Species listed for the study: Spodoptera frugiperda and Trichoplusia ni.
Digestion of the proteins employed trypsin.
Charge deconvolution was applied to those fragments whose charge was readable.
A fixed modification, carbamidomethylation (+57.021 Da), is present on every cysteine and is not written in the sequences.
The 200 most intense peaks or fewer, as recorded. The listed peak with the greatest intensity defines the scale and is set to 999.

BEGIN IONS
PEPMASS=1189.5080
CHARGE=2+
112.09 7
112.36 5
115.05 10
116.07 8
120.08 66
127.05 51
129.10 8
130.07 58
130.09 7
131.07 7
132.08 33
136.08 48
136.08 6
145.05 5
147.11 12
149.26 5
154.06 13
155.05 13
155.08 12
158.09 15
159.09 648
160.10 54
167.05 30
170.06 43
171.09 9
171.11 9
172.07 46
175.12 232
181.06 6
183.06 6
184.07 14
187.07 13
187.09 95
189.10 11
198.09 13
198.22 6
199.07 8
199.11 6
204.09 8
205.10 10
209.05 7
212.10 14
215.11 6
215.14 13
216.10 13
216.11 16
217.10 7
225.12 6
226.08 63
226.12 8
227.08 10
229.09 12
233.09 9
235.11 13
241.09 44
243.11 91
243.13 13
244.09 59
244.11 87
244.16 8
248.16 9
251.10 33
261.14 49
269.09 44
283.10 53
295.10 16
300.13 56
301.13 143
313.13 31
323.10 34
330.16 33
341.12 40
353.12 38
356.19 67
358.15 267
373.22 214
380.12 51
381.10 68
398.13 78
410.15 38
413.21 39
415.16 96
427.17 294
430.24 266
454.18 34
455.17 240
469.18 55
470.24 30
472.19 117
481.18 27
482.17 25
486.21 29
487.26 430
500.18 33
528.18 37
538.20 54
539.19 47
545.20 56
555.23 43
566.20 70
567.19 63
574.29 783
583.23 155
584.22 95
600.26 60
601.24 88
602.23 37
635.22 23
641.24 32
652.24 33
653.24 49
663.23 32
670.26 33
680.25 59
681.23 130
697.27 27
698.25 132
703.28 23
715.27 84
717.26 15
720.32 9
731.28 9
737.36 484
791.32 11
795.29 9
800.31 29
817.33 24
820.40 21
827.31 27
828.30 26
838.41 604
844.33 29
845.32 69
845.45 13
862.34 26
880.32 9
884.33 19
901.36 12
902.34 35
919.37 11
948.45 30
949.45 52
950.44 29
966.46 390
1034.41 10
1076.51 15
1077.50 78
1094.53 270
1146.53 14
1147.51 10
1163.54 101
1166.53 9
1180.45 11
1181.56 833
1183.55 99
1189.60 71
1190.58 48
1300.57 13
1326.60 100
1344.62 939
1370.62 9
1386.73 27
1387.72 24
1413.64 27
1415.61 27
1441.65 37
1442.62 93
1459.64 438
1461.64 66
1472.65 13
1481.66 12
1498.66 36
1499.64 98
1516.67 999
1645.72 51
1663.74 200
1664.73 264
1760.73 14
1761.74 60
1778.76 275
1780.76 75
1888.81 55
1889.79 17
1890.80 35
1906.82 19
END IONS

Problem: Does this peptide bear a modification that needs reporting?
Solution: Yes, it bears deamidation on N10.

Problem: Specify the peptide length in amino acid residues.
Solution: 22 amino acid residues.

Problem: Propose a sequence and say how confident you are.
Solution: GGWGNQDFGN(deam)YSQQTYSGGPTR, 0.99

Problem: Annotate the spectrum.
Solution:
1516.67 → y14
1344.62 → y12
1181.56 → y11
574.29 → y6
159.09 → Imm-W
838.41 → y8
737.36 → y7
1459.64 → y13
487.26 → y5
966.46 → y9
1778.76 → y16
1094.53 → y10
358.15 → b4
430.24 → y4
455.17 → b5-NH3
175.12 → y1
373.22 → y3
1663.74 → y15
583.23 → b6-NH3
301.13 → b3
698.25 → b7-NH3
472.19 → b5
1163.54 → y11-H2O
1326.60 → y12-H2O
1499.64 → y14-NH3
415.16 → internal GNQD
1442.62 → y13-NH3
243.11 → internal NQ
244.11 → internal GW
715.27 → b7
1077.50 → y10-NH3
845.32 → b8-NH3
356.19 → y3-NH3
120.08 → Imm-F
600.26 → b6
1761.74 → y16-NH3
244.09 → internal QD
300.13 → internal GNQ
1888.81 → y17-H2O
160.10 → Imm-W iso1
949.45 → y9-NH3
1645.72 → y15-H2O
136.08 → Imm-Y
172.07 → internal GN
413.21 → y4-NH3
1441.65 → y13-H2O
1498.66 → y14-H2O
902.34 → b9-NH3
454.18 → b5-H2O
330.16 → a4
251.10 → internal YS
470.24 → y5-NH3
948.45 → y9-H2O
486.21 → internal WGNQ
844.33 → b8-H2O
697.27 → b7-H2O
862.34 → b8
820.40 → y8-H2O
1906.82 → y17
216.11 → internal GW-CO
1076.51 → y10-H2O
158.09 → y1-NH3
212.10 → internal GGP
216.10 → internal SQ
198.09 → internal SQ-H2O
901.36 → b9-H2O
155.08 → internal GP
919.37 → b9
115.05 → b2
205.10 → internal FG
233.09 → internal YS-H2O
171.11 → internal PT-CO
112.09 → Imm-R-NH3
199.11 → internal PT
215.11 → internal NQ-CO

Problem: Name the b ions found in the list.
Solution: b2, b3, b4, b5, b6, b7, b8 and b9.